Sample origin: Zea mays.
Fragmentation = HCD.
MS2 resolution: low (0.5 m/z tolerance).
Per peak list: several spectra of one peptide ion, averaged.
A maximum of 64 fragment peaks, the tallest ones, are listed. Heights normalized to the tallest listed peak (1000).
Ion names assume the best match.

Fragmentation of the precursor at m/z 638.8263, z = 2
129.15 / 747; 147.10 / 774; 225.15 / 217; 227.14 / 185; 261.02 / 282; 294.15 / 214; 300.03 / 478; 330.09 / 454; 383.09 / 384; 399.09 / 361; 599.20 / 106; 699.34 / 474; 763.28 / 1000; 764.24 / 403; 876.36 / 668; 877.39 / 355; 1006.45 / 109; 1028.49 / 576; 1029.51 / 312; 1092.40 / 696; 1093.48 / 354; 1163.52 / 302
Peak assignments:
y1 147.10
y7 763.28
y8 876.36
y10 1092.40
y11 1163.52
y6-NH3 599.20
b4-H2O 383.09
y7 M+1 764.24
y8 M+1 877.39
y10 M+1 1093.48
Putative peptide: LASELM[+15.9949]PSDVAK
P(correct): 90%
Chemical formula: C54H93N13O20S
Intensity explained: 53%
Bonds covered: 5 of 11
Residues whose order the peaks leave open: S3-E4, M6-A11